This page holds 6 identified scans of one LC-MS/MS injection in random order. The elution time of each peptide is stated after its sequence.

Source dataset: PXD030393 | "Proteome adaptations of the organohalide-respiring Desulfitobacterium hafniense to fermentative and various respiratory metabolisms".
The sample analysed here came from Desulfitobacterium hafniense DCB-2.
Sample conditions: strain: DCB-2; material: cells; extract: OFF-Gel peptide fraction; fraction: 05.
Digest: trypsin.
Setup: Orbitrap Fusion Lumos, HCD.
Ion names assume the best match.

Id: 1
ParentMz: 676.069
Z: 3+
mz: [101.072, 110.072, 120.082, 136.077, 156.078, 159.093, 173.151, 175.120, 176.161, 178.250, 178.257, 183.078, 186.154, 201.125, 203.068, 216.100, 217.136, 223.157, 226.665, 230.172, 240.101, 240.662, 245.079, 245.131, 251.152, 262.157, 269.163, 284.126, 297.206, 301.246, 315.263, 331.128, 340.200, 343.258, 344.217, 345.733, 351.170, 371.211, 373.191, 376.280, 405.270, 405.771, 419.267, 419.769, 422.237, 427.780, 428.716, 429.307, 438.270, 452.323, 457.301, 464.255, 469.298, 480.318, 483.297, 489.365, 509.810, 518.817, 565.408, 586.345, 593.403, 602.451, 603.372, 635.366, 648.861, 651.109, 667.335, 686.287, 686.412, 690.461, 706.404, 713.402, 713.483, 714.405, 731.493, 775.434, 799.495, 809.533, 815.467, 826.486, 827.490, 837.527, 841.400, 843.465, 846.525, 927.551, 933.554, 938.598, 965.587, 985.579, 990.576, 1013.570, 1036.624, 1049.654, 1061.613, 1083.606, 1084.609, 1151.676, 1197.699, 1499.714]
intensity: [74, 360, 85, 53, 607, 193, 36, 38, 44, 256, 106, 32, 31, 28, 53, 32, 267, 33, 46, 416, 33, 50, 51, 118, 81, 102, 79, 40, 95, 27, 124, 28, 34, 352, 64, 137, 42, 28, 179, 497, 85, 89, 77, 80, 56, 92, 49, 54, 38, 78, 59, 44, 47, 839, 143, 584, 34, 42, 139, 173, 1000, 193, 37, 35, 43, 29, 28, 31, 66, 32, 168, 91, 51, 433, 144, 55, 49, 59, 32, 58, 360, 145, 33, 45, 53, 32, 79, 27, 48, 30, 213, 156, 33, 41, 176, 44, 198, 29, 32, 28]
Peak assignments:
- 101.072: imm Q
- 110.072: imm H
- 120.082: imm F
- 203.068: internal-SD
- 216.100: internal-AGS
- 217.136: internal-PF-CO
- 223.157: internal-HL-CO
- 230.172: whole tag
- 240.662: b2^2
- 245.079: internal-DE
- 245.131: internal-PF
- 251.152: internal-HL
- 297.206: b3^2
- 315.263: a1
- 331.128: internal-AGSD
- 343.258: b1
- 345.733: b4^2
- 373.191: internal-PFQ
- 376.280: y1
- 419.267: b5^2
- 419.769: b5^2 M+1
- 452.323: a2
- 480.318: b2
- 483.297: b6^2
- 489.365: y2
- 509.810: b7-H2O^2
- 518.817: b7^2
- 565.408: a3
- 593.403: b3
- 602.451: y3
- 690.461: b4
- 713.483: y4-H2O
- 731.493: y4
- 809.533: a5
- 837.527: b5
- 846.525: y5
- 933.554: y6
- 965.587: b6
- 990.576: y7
- 1036.624: b7
- 1061.613: y8
Assignment: (+229.16)-IHLPFQAGSDEILK(+229.16), 0.99
Retention time: 101.0 min

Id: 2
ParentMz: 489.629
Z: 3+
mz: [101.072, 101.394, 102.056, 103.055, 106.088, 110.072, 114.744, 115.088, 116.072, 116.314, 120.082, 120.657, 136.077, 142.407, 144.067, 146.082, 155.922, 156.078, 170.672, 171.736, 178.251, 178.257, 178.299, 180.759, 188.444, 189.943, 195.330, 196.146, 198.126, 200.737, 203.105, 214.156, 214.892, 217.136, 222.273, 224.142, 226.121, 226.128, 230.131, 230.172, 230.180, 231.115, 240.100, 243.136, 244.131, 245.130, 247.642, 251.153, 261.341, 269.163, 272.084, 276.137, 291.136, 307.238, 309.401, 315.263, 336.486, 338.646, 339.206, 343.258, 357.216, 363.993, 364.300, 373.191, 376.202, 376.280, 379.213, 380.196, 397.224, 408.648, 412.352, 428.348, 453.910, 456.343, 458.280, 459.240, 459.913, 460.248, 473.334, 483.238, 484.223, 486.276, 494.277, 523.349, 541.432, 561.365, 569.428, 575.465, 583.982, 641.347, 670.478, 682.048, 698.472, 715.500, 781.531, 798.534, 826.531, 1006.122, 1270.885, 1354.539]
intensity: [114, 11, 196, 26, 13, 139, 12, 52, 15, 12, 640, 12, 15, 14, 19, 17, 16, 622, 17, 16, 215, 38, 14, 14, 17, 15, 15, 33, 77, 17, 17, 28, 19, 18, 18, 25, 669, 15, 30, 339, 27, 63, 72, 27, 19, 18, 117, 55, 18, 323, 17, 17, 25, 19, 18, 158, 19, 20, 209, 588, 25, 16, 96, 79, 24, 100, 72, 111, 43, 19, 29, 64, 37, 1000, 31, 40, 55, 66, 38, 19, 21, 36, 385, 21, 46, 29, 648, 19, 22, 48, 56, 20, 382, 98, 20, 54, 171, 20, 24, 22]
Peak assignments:
- 101.072: imm Q
- 102.056: imm E
- 110.072: imm H
- 120.082: imm F
- 156.078: y1
- 198.126: internal-PQ-CO
- 217.136: internal-FP-CO
- 226.121: internal-PQ
- 230.172: whole tag
- 243.136: internal-LE
- 245.130: internal-FP
- 247.642: y4^2
- 251.153: y2-H2O
- 269.163: y2
- 276.137: internal-QF
- 315.263: a1
- 339.206: internal-PQI
- 343.258: b1
- 373.191: internal-QFP
- 379.213: y3-H2O
- 380.196: y3-NH3
- 397.224: y3
- 428.348: a2
- 456.343: b2
- 486.276: internal-FPQI
- 494.277: y4
- 541.432: a3
- 569.428: b3
- 641.347: y5
- 670.478: a4
- 698.472: b4
- 798.534: a5
- 826.531: b5
Assignment: (+229.16)-ILLEQFPQIH, 0.99
Retention time: 109.4 min

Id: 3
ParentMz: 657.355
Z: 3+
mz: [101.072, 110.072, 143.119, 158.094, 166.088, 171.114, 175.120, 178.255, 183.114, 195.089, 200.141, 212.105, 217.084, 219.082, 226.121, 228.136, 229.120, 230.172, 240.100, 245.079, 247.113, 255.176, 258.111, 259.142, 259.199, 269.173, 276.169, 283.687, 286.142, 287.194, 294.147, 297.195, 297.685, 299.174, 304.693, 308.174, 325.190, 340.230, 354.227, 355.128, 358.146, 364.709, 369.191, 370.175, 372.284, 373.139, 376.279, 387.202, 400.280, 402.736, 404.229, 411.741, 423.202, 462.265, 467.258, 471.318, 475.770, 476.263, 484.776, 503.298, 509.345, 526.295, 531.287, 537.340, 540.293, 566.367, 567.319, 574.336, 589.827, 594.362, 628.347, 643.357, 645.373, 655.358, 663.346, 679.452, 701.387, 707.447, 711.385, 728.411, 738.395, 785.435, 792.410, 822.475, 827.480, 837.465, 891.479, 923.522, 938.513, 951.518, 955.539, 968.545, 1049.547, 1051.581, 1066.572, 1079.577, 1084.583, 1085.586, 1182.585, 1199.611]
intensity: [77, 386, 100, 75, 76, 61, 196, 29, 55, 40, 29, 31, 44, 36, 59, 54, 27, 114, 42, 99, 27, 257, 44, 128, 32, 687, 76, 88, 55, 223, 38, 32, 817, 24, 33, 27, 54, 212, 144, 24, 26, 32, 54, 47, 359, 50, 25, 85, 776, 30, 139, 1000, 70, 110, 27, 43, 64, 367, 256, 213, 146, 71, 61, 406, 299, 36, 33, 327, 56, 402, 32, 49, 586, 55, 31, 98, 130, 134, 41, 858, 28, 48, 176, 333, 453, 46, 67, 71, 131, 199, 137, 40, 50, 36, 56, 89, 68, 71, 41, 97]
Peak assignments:
- 101.072: imm Q
- 110.072: imm H
- 143.119: internal-GL-CO
- 158.094: y1-NH3
- 171.114: internal-GL
- 175.120: y1
- 195.089: internal-HG
- 200.141: internal-QV-CO
- 217.084: internal-DE-CO
- 219.082: internal-M(+15.99)A
- 228.136: internal-QV
- 229.120: internal-LD
- 230.172: whole tag
- 240.100: internal-EQ-H2O
- 245.079: internal-DE
- 247.113: internal-VM(+15.99)
- 258.111: internal-EQ
- 259.142: y2-NH3
- 259.199: a1
- 269.173: b3^2
- 276.169: y2
- 286.142: internal-GLD
- 287.194: b1
- 297.685: b4^2
- 299.174: internal-AVQ
- 308.174: internal-IHG
- 354.227: b5^2
- 355.128: internal-DEQ-H2O
- 372.284: a2
- 373.139: internal-DEQ
- 387.202: y3-NH3
- 400.280: b2
- 402.736: b6-H2O^2
- 404.229: y3
- 411.741: b6^2
- 423.202: internal-HGLD
- 467.258: b7-H2O^2
- 476.263: b7^2
- 503.298: y4
- 509.345: a3
- 531.287: b8-H2O^2
- 537.340: b3
- 540.293: b8^2
- 566.367: a4
- 574.336: y5
- 589.827: b9^2
- 594.362: b4
- 628.347: y6-NH3
- 645.373: y6
- 663.346: b10^2
- 679.452: a5
- 707.447: b5
- 728.411: y7-CH4SO
- 792.410: y7
- 822.475: b6
- 827.480: y8-CH4SO
- 891.479: y8
- 923.522: a7
- 951.518: b7
- 955.539: y9-CH4SO
- 1051.581: a8
- 1079.577: b8
- 1084.583: y10-CH4SO
- 1085.586: y10-CH4SO M+1
- 1199.611: y11-CH4SO
Assignment: (+229.16)-GIHGLDEQVM(+15.99)AAVQTR, 0.99
Retention time: 78.0 min

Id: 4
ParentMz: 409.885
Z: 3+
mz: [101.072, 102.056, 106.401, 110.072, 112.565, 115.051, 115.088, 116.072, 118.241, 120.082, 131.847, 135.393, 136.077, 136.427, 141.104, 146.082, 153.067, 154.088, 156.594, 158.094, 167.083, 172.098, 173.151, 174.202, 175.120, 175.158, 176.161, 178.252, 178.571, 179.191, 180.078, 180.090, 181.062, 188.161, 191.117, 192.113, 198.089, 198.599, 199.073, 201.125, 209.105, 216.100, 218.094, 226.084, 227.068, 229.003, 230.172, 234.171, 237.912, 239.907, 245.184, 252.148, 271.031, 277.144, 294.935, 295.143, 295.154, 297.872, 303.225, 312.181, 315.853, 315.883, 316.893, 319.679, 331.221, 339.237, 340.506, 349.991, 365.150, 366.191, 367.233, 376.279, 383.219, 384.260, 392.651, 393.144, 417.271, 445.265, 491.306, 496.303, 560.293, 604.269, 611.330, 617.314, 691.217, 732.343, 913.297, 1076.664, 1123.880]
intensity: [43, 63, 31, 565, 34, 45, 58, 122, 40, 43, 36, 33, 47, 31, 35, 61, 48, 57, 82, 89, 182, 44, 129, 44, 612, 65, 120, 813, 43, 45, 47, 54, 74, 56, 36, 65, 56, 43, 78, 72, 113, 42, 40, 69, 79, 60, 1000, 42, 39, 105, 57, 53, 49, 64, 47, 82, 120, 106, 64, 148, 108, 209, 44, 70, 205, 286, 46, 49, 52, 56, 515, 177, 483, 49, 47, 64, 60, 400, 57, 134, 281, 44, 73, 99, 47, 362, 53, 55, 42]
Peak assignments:
- 110.072: imm H
- 156.594: y2^2
- 158.094: y1-NH3
- 175.120: y1
- 192.113: y3^2
- 230.172: whole tag
- 295.154: y2-NH3
- 303.225: a1
- 312.181: y2
- 331.221: b1
- 366.191: y3-NH3
- 383.219: y3
- 417.271: a2
- 445.265: b2
- 496.303: y4
- 560.293: b3
- 611.330: y5
- 617.314: b4
- 732.343: b5
Assignment: (+229.16)-TNDGDLAHR, 0.99
Retention time: 42.2 min

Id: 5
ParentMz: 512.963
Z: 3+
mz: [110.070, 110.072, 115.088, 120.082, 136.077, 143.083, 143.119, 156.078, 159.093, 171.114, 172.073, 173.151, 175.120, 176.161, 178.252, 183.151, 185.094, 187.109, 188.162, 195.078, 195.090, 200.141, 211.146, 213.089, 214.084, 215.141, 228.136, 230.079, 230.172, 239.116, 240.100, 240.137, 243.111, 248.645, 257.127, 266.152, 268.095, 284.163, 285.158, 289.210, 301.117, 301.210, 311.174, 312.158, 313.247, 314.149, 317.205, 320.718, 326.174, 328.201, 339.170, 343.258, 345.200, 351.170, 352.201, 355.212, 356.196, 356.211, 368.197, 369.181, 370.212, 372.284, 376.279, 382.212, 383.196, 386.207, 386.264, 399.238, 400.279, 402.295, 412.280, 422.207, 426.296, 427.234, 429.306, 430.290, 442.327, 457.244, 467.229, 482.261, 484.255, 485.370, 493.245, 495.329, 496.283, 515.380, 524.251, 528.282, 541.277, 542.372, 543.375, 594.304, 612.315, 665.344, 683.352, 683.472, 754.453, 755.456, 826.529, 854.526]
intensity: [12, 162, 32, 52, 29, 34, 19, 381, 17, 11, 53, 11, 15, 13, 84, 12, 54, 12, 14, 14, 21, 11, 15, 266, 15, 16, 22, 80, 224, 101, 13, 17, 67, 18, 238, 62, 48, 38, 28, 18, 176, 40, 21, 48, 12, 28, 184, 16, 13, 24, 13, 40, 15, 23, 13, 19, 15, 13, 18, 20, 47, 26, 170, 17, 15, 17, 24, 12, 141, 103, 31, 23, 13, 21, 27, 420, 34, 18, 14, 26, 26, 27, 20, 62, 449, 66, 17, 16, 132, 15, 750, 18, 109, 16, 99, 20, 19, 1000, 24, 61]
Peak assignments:
- 110.072: imm H
- 115.088: internal-AA-CO
- 143.083: internal-AA
- 143.119: internal-VA-CO
- 156.078: y1
- 171.114: internal-VA
- 172.073: internal-GN
- 183.151: internal-LP-CO
- 185.094: internal-PD-CO
- 200.141: internal-NL-CO
- 211.146: internal-LP
- 213.089: internal-PD
- 215.141: internal-LT
- 228.136: internal-NL
- 230.172: whole tag
- 239.116: y2-H2O
- 243.111: internal-AGN
- 257.127: y2
- 285.158: internal-GNL
- 289.210: a1
- 312.158: internal-PDV
- 314.149: internal-AAGN
- 317.205: b1
- 326.174: internal-LPD
- 352.201: y3-H2O
- 356.196: internal-AGNL
- 370.212: y3
- 383.196: internal-PDVA
- 386.207: internal-GNLT
- 402.295: a2
- 412.280: b2-H2O
- 430.290: b2
- 467.229: y4-NH3
- 484.255: y4
- 515.380: a3
- 524.251: y5-NH3
- 541.277: y5
- 543.375: b3
- 594.304: y6-H2O
- 612.315: y6
- 665.344: y7-H2O
- 683.352: y7
- 755.456: b5
- 826.529: a6
- 854.526: b6
Assignment: (+229.16)-SILPDVAAGNLTH, 0.99
Retention time: 94.7 min

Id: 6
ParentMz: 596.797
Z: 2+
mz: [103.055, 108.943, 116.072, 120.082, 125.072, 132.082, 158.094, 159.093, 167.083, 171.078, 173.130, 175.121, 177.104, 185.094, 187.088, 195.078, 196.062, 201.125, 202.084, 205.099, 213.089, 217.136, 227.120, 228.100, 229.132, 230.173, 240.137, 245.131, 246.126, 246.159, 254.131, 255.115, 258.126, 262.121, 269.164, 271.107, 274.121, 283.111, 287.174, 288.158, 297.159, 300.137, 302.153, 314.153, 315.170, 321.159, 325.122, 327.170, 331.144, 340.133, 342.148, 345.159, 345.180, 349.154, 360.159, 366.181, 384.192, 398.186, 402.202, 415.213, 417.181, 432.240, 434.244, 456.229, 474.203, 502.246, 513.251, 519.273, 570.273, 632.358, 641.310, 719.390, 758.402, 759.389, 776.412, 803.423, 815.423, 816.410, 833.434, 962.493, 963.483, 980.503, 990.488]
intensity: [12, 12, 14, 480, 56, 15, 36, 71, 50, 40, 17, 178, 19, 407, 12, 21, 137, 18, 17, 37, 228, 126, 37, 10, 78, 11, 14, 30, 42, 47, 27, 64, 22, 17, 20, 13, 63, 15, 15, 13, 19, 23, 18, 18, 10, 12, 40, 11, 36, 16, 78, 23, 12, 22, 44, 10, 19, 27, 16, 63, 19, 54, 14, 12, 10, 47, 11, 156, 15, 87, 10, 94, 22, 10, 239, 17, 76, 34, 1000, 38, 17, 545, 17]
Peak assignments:
- 120.082: imm F
- 158.094: y1-NH3
- 159.093: imm W
- 173.130: internal-SI-CO
- 175.121: y1
- 177.104: internal-FG-CO
- 185.094: a2
- 195.078: b2-H2O
- 201.125: internal-SI
- 202.084: internal-GGS
- 205.099: internal-FG
- 213.089: b2
- 217.136: internal-PF-CO
- 229.132: y2-NH3
- 245.131: internal-PF
- 246.126: internal-SW-CO
- 246.159: y2
- 258.126: internal-WA
- 262.121: internal-FGG
- 274.121: internal-SW
- 288.158: internal-SIS
- 302.153: internal-PFG
- 315.170: internal-GGSI
- 342.148: b3-H2O
- 345.159: internal-SWA
- 345.180: internal-GSIS
- 349.154: internal-FGGS
- 360.159: b3
- 415.213: y3-NH3
- 417.181: b4
- 432.240: y3
- 474.203: b5
- 502.246: y4-NH3
- 519.273: y4
- 632.358: y5
- 719.390: y6
- 758.402: y7-H2O
- 759.389: y7-NH3
- 776.412: y7
- 815.423: y8-H2O
- 816.410: y8-NH3
- 833.434: y8
- 962.493: y9-H2O
- 963.483: y9-NH3
- 980.503: y9
Assignment: DPFGGSISWAR, 0.99
Retention time: 87.5 min